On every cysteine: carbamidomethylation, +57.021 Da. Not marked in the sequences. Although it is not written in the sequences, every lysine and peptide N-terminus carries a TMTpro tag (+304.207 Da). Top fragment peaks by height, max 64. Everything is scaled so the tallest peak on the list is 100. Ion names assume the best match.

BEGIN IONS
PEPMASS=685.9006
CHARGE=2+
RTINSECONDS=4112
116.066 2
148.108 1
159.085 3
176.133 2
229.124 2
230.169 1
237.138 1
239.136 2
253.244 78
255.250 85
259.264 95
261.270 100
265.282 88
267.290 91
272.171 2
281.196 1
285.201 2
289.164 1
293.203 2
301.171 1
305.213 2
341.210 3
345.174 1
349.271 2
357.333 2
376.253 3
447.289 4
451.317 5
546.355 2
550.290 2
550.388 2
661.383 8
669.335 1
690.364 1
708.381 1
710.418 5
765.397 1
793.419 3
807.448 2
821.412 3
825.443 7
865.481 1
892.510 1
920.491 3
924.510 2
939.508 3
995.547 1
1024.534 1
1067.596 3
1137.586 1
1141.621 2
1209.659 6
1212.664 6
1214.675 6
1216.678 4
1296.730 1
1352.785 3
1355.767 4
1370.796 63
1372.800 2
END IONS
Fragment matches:
  305.213 intact tag
  376.253 b1
  447.289 b2
  451.317 y1
  546.355 b3
  550.388 y2
  661.383 b4
  710.418 y3
  793.419 a5
  821.412 b5
  825.443 y4
  920.491 b6
  924.510 y5
  995.547 y6
  1370.796 precursor
Potential peptides: {"AAVDCVK": "80%", "something unlisted": "20%"}
Measured neutral mass: 1369.787 Da

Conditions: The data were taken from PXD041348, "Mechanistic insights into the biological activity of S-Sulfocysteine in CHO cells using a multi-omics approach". The specimen is from Cricetulus griseus. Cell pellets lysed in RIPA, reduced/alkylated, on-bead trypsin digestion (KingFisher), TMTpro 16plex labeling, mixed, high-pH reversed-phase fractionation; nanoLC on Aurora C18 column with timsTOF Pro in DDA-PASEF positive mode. The proteins were cleaved with trypsin. Instrument of acquisition: timsTOF Pro.